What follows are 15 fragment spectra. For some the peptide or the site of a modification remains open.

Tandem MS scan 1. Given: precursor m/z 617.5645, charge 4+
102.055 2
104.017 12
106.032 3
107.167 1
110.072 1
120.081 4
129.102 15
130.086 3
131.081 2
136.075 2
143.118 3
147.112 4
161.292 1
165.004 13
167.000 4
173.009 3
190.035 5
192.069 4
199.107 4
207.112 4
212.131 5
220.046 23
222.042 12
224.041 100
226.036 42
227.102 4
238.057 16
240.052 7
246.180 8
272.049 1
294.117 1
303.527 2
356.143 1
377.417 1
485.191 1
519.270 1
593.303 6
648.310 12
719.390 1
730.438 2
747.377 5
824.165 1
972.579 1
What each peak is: 102.055 = imm(E), 120.081 = imm(F), 129.102 = y1-H2O, 130.086 = y1-NH3, 136.075 = imm(Y), 147.112 = y1, 207.112 = a2, 246.180 = y2, 519.270 = b4, 648.310 = b5, 730.438 = y7, 747.377 = b6, 972.579 = y9
Interpretation: SFRQEVPEEEYTIELGKADVK
ID confidence: 90%
Runners-up: -
PTMs: none; Explained intensity: 18%; Backbone bonds with an ion: 7 of 20; Order not shown by the fragments: S1-Q4, P7-T12, I13-E14, L15-D19

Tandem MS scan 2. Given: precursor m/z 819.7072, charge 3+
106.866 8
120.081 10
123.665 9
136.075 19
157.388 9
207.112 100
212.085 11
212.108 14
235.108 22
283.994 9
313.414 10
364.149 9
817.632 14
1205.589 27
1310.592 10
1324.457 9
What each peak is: 120.081 = imm(F), 136.075 = imm(Y), 207.112 = a2, 235.108 = b2, 364.149 = b3, 1205.589 = y10
Interpretation: SFEYDNGYYISVDEIKETER
ID confidence: 60%
Runners-up: -

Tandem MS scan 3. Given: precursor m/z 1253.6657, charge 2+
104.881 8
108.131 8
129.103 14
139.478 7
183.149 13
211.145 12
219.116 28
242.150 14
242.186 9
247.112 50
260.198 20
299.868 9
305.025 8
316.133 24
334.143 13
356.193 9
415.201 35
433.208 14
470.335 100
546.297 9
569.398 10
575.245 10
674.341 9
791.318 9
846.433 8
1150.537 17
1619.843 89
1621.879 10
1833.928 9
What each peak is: 129.103 = y1-H2O, 183.149 = int(PI-CO), 211.145 = int(PI), 219.116 = a2, 242.150 = int(IQ), 242.186 = y2-H2O, 247.112 = b2, 260.198 = y2, 316.133 = b3-H2O, 334.143 = b3, 356.193 = int(IQN), 415.201 = b4-H2O, 433.208 = b4, 470.335 = y4, 546.297 = b5, 569.398 = y5, 575.245 = int(PTNFD), 674.341 = b6, 1619.843 = y14
Interpretation: M(ox)VSVIQNVPTNFDTDLFVPIIK
ID confidence: 90%
Runners-up: -
PTMs: oxidation on M1; Explained intensity: 84%; Backbone bonds with an ion: 9 of 21; Order not shown by the fragments: M1-V2, N7-V8, P9-F17, P19-I20, I21-K22

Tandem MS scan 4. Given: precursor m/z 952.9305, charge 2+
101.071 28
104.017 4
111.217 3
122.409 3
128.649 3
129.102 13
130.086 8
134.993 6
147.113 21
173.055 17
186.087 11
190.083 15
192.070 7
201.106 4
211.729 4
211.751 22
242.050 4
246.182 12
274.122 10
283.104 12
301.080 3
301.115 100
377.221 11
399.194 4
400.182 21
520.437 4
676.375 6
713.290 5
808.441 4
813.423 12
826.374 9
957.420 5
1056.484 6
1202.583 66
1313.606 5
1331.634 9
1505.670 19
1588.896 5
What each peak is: 101.071 = imm(Q), 129.102 = y1-H2O, 130.086 = y1-NH3, 147.113 = y1, 173.055 = b2, 186.087 = int(GQ), 246.182 = y2, 274.122 = int(VC[+71.0371]), 283.104 = b3-H2O, 301.115 = b3, 377.221 = y3, 400.182 = b4, 676.375 = y6, 713.290 = int(PYEHGE), 813.423 = y7, 1202.583 = y10, 1313.606 = y11-H2O, 1331.634 = y11, 1505.670 = y12
Interpretation: DGQVC[+71.0371]EPYEHGEIMVK
ID confidence: 90%
Runners-up: -

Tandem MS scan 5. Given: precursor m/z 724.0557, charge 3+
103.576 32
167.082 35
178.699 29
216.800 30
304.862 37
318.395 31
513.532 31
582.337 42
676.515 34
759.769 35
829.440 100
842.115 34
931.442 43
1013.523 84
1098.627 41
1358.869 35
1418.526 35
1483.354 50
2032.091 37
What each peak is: 582.337 = y5, 829.440 = b7, 1013.523 = b9
Interpretation: RPMLMSLPSILDAYIGHQK
ID confidence: 60%
Runners-up: -

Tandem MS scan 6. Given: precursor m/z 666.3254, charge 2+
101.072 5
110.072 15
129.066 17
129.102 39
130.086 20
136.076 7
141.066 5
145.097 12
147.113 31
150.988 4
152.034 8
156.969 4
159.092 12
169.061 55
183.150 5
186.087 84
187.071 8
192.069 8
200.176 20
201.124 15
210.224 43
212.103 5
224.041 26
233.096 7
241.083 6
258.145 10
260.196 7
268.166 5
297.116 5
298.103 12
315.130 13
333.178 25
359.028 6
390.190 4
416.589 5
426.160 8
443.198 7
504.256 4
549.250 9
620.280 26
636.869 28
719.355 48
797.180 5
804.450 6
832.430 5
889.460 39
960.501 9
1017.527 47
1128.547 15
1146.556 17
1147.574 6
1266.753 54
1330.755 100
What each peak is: 101.072 = imm(Q), 129.066 = int(GA), 129.102 = y1-H2O, 130.086 = y1-NH3, 147.113 = y1, 169.061 = b2-NH3, 186.087 = b2, 187.071 = int(EG), 258.145 = y2-H2O, 297.116 = b3-H2O, 298.103 = b3-NH3, 315.130 = b3, 333.178 = y3, 426.160 = b5-NH3, 549.250 = y5, 620.280 = y6, 719.355 = y7, 832.430 = y8, 889.460 = y9, 960.501 = y10, 1017.527 = y11, 1128.547 = y12-H2O, 1146.556 = y12
Interpretation: GQEGAGIVATDGEK
ID confidence: 99%
Runners-up: -
PTMs: none; Explained intensity: 55%; Backbone bonds with an ion: 10 of 13; Order not shown by the fragments: G1-Q2, T10-D11, G12-E13

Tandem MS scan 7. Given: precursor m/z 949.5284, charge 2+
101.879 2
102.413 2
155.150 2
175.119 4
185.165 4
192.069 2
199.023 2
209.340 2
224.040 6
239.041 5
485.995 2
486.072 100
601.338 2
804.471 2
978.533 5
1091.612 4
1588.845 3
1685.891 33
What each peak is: 175.119 = y1, 185.165 = a2, 601.338 = y6, 978.533 = y9, 1091.612 = y10, 1588.845 = y16, 1685.891 = y17
Interpretation: LVPPGASGQLYITGQGLAR
ID confidence: 45%
Runners-up: IVPPGASGQLYITGQGLAR (confidence 45%)

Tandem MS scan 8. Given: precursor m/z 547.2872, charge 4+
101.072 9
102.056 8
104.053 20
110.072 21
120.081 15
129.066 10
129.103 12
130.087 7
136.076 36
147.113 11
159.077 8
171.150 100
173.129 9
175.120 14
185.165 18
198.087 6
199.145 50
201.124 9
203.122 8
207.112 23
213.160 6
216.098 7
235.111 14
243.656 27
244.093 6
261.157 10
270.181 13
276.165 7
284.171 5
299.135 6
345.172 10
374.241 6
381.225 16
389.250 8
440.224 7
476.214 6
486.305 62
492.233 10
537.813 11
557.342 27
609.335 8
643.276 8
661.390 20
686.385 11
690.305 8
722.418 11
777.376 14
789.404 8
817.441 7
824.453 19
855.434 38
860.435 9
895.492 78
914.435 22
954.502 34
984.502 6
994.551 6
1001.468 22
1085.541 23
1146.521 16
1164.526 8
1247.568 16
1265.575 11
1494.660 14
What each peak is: 101.072 = imm(Q), 102.056 = imm(E), 104.053 = imm(M), 175.120 = y1, 185.165 = a2, 198.087 = int(TGG-H2O), 213.160 = b2, 216.098 = int(TGG), 243.656 = y4++, 244.093 = int(GDA), 276.165 = y2, 389.250 = y3, 486.305 = y4, 557.342 = y5, 686.385 = y6, 855.434 = b8, 954.502 = b9, 1085.541 = b10
Interpretation: VIQRGDADVMVTGGTEAPLTR
ID confidence: 99%
Runners-up: -
PTMs: none; Explained intensity: 31%; Backbone bonds with an ion: 10 of 20; Order not shown by the fragments: V1-I2, Q3-D8, V11-T15

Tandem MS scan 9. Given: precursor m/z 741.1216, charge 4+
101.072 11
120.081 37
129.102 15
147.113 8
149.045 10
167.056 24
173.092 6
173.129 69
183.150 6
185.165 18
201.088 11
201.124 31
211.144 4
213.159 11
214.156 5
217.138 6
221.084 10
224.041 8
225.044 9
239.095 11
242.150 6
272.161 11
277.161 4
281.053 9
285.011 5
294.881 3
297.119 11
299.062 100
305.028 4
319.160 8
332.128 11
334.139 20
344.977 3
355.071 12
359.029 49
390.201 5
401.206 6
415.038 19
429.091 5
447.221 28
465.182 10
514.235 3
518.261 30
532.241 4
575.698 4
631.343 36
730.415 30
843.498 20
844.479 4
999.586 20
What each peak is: 101.072 = imm(Q), 120.081 = imm(F), 129.102 = y1-H2O, 147.113 = y1, 173.092 = int(AE-CO), 173.129 = a2, 185.165 = int(VI-CO), 201.088 = int(AE), 201.124 = b2, 213.159 = int(VI), 242.150 = int(LAG), 272.161 = b3, 319.160 = y3, 332.128 = int(AEM), 334.139 = int(DAF), 390.201 = y4, 401.206 = b4, 447.221 = y5, 514.235 = b5-H2O, 518.261 = y6, 532.241 = b5, 631.343 = y7, 730.415 = y8, 843.498 = y9, 999.586 = y11
Interpretation: TVAEMIDAFADARDDQNVGVIVLAGAGDK
ID confidence: 90%
Runners-up: -
PTMs: none; Explained intensity: 57%; Backbone bonds with an ion: 13 of 28; Order not shown by the fragments: T1-V2, I6-V18, G19-V20, G27-D28

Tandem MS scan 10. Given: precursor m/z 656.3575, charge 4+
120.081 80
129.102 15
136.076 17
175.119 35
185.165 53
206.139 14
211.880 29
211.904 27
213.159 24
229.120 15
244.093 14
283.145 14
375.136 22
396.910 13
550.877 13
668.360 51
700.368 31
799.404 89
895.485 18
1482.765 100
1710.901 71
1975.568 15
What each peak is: 120.081 = imm(F), 136.076 = imm(Y), 175.119 = y1, 185.165 = a2, 213.159 = b2, 244.093 = int(NE), 375.136 = int(NEM), 668.360 = y11++, 700.368 = b6, 799.404 = y13++, 895.485 = b8-NH3, 1482.765 = y12, 1710.901 = y14
Interpretation: LVNEMILVLDFGSQYNQLITRR
ID confidence: 90%
Runners-up: -
PTMs: none; Explained intensity: 80%; Backbone bonds with an ion: 7 of 21; Order not shown by the fragments: L1-V2, N3-I6, L7-V8, G12-R21

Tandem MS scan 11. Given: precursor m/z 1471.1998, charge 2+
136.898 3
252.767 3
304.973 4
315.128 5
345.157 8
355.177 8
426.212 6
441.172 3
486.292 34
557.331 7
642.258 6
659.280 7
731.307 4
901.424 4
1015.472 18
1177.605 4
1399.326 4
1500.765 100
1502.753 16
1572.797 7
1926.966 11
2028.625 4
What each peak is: 315.128 = b3, 345.157 = int(C[+71.0371]GI), 355.177 = int(PWA), 426.212 = int(PWAA), 486.292 = y4, 557.331 = y5, 642.258 = b6-NH3, 659.280 = b6, 901.424 = b8, 1177.605 = y11, 1500.765 = y14
Interpretation: ANEC[+71.0371]GILEDPWAAPPEGAYDLTAPLEK
ID confidence: 90%
Runners-up: -

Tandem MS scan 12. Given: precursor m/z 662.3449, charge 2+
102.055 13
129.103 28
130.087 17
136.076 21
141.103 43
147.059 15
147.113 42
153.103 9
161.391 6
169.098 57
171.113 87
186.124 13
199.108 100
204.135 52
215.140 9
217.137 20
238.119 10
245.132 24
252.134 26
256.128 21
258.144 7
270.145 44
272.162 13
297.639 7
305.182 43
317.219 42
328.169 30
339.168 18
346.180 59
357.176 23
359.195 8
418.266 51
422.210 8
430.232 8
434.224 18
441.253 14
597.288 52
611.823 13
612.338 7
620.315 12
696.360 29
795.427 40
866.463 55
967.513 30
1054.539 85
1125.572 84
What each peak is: 102.055 = imm(E), 129.103 = y1-H2O, 130.087 = y1-NH3, 136.076 = imm(Y), 141.103 = int(PA-CO), 147.113 = y1, 169.098 = int(PA), 171.113 = a2, 199.108 = b2, 238.119 = int(PAS-H2O), 252.134 = b3-H2O, 256.128 = int(PAS), 270.145 = b3, 272.162 = int(TAV), 305.182 = y3, 339.168 = b4-H2O, 357.176 = b4, 359.195 = int(STAV), 434.224 = y4, 597.288 = y5, 611.823 = y12++, 696.360 = y6, 795.427 = y7, 866.463 = y8, 967.513 = y9, 1054.539 = y10, 1125.572 = y11
Interpretation: TPASTAVVYEGTK
ID confidence: 99%
Runners-up: -
PTMs: none; Explained intensity: 72%; Backbone bonds with an ion: 11 of 12; Order not shown by the fragments: G11-T12

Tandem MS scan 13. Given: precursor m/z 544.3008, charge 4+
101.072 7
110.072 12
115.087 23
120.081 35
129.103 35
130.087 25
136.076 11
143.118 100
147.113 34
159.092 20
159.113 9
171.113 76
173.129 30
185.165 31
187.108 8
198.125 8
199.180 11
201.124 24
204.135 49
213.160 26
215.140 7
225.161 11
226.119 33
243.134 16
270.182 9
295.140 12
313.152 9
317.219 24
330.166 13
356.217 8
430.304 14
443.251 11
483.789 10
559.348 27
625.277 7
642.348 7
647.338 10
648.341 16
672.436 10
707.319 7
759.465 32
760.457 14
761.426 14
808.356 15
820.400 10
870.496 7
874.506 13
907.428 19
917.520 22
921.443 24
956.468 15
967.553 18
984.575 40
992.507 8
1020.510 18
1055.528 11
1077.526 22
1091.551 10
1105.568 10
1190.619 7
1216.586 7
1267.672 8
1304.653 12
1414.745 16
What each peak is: 101.072 = imm(Q), 110.072 = imm(H), 129.103 = y1-H2O, 130.087 = y1-NH3, 143.118 = a2, 147.113 = y1, 159.113 = y3++, 171.113 = b2, 173.129 = int(VT-CO), 187.108 = y2-NH3, 198.125 = int(PQ-CO), 201.124 = int(VT), 204.135 = y2, 215.140 = int(EL-CO), 226.119 = int(PQ), 243.134 = int(EL), 270.182 = b3, 295.140 = int(PQS-H2O), 313.152 = int(PQS), 317.219 = y3, 330.166 = int(SIE), 356.217 = int(IEL), 430.304 = y4, 443.251 = int(SIEL), 483.789 = y9-H2O++, 559.348 = y5, 672.436 = y6, 759.465 = y7, 870.496 = y8-NH3, 967.553 = y9-NH3, 984.575 = y9, 1077.526 = b11, 1190.619 = b12
Interpretation: VAVTGQTHGPELPQSIELIGK
ID confidence: 99%
Runners-up: -
PTMs: none; Explained intensity: 62%; Backbone bonds with an ion: 11 of 20; Order not shown by the fragments: V1-A2, T4-E11, P13-Q14

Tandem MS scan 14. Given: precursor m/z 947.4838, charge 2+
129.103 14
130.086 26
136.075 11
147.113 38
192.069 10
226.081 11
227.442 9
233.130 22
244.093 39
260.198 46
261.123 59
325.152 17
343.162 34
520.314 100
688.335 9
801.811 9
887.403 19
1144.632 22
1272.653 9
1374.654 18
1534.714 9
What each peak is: 129.103 = y1-H2O, 130.086 = y1-NH3, 136.075 = imm(Y), 147.113 = y1, 226.081 = b2-H2O, 233.130 = int(PY-CO), 244.093 = b2, 260.198 = y2, 261.123 = int(PY), 325.152 = b3-H2O, 343.162 = b3, 520.314 = y4, 887.403 = b7, 1374.654 = b11
Interpretation: ENVMYIHC[+71.0371]TLVPYIK
ID confidence: 90%
Runners-up: -

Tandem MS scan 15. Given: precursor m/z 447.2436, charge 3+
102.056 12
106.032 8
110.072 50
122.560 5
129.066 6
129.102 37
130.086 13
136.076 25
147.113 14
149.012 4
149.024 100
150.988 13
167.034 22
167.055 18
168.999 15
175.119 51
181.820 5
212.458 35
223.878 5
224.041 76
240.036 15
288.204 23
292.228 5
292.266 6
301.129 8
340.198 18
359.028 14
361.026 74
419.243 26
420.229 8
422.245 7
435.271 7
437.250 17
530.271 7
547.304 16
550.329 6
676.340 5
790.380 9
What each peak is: 102.056 = imm(E), 175.119 = y1, 288.204 = y2, 340.198 = b3, 419.243 = y3, 420.229 = b4-NH3, 437.250 = b4, 530.271 = y4-NH3, 547.304 = y4, 550.329 = b5, 676.340 = y5, 790.380 = y6
Interpretation: KNPPINEQMLR
ID confidence: 99%
Runners-up: -
PTMs: none; Explained intensity: 25%; Backbone bonds with an ion: 8 of 10; Order not shown by the fragments: K1-P3

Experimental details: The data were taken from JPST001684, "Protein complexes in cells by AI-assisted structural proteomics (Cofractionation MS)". The biological source of the sample is Bacillus subtilis subsp. subtilis str. 168. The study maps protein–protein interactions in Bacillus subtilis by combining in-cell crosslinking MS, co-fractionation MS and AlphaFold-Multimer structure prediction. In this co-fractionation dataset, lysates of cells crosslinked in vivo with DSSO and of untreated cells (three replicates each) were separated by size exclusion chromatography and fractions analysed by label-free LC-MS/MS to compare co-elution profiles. Digested with trypsin. These spectra were measured on Q Exactive.